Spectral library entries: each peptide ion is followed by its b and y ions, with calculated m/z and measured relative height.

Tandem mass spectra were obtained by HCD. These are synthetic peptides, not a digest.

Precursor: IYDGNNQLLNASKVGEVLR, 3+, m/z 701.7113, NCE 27
175.119|2 y1
277.155|13 b2
288.203|1 y2
387.271|2 y3
392.182|5 b3
400.753|1 y7++
444.269|2 y8++
449.203|1 b4
479.788|2 y9++
516.314|1 y4
536.809|6 y10++
563.246|1 b5
573.336|11 y5
593.351|7 y11++
649.893|8 y12++
672.404|7 y6
677.289|1 b6
713.922|6 y13++
770.944|10 y14++
800.499|2 y7
805.348|1 b7
827.965|5 y15++
856.476|28 y16++
887.531|5 y8
913.990|100 y17++
918.432|1 b8
958.568|4 y9
995.521|34 y18++
1031.516|1 b9
1072.611|8 y10
1185.695|7 y11
1298.779|3 y12
1426.838|1 y13

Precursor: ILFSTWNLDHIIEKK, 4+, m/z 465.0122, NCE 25
147.113|9 y1
227.175|27 b2
275.208|5 y2
374.244|3 b3
384.242|3 y6++
432.575|3 y10+++
441.756|16 y7++
461.276|3 b4
498.298|22 y8++
544.291|14 y13+++
555.319|100 y9++
562.324|3 b5
630.419|4 y5
648.359|21 y10++
698.883|12 y11++
742.399|19 y12++
767.477|3 y6
882.504|4 y7

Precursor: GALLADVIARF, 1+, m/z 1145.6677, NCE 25
322.187|3 y2
393.224|2 y3
426.271|3 b5
506.309|3 y4
541.298|6 b6
605.377|100 y5
640.366|18 b7
720.404|5 y6
753.451|11 b8
824.488|5 b9
980.589|28 b10
1017.609|3 y9